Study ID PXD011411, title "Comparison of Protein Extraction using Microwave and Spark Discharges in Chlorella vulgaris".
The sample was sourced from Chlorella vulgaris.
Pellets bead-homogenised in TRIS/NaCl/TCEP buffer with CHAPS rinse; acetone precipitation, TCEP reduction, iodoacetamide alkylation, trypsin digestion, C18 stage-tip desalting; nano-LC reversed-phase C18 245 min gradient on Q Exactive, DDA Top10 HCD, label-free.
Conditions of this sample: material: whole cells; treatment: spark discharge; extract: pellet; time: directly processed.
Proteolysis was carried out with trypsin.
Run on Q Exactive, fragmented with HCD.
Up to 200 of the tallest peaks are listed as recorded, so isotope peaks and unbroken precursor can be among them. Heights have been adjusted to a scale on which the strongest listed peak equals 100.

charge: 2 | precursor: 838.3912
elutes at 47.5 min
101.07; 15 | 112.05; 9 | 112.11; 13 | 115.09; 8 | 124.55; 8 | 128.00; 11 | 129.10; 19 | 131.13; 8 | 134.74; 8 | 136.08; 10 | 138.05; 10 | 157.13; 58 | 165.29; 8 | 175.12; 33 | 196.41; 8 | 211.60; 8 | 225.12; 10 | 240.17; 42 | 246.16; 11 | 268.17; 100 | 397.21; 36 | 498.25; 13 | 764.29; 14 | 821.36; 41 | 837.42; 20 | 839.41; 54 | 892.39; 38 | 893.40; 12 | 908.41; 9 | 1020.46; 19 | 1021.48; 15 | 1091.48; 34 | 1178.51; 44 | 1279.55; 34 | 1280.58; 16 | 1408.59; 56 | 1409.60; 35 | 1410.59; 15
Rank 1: (+26.02)-LQETSAQATEESEAR - 85%
Mods: an acetaldehyde adduct on the N-terminus
Calculated monoisotopic mass: 1674.7697 Da
Mass error: -1.1 ppm
Cleavages seen: 9 of 14
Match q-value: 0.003
Protein's organism: Chlorella vulgaris
Neutral mass: 1674.768 Da
Order not fixed by the main ion series: L1-Q2, T9-E13
Peak assignments: y1+ +R 175.12, y2+ +A 246.16, y7+ 821.36, y8+ +A 892.39, y9+ +Q 1020.46, y10+ +A 1091.48, y11+ +S 1178.51, y12+ +T 1279.55, y13+ +E 1408.59, b2+ +(+26.02)-LQ 268.17, b3+ +E 397.21, b4+ +T 498.25, a1+ 112.11, a2+ 240.17, imm Q 101.07, y8+ M+1 893.40, y13+ M+1 1409.60, y13+ M+2 1410.59